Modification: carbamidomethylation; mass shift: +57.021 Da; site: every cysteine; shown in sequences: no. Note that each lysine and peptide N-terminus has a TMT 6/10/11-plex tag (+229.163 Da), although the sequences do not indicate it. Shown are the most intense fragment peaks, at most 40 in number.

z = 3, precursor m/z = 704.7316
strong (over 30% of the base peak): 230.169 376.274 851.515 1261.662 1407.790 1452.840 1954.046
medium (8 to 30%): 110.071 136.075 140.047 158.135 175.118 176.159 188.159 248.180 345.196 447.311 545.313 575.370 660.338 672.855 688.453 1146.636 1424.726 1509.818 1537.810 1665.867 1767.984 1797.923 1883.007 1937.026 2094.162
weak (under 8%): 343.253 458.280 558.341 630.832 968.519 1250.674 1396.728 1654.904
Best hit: DLSDKEDYIQAK - 99%
Modified residues: only the fixed ones; Chemical formula: C85[13C]12H157N18[15N]3O30; Theoretical neutral mass: 2111.1719 Da; Precursor mass error: +0.5 ppm; Matched intensity: 61%; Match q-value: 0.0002; Protein: Tubulin-specific chaperone A (NEMVEDRAFT_v1g184658, A7S1Y3); Protein positions: 91-102; Species: Nematostella vectensis; Observed mass: 2111.173 Da; Order taken from the database: K5-E6
Annotated peaks: 376.27 [y1], 447.31 [y2], 575.37 [y3], 688.45 [y4], 851.52 [y5], 1452.84 [y8], 1654.90 [y10], 1767.98 [y11], 345.20 [b1], 458.28 [b2], 545.31 [b3], 660.34 [b4], 1146.64 [b6], 1261.66 [b7], 1424.73 [b8], 1537.81 [b9], 1665.87 [b10], 558.34 [y3-17], 1396.73 [a8], 1509.82 [a9], 136.08 [Y immonium], 230.17 [whole tag]

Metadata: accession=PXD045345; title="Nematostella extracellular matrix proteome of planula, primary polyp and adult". The sample was taken from Nematostella vectensis. The proteins had been digested by trypsin. The mass spectrometer was Q Exactive.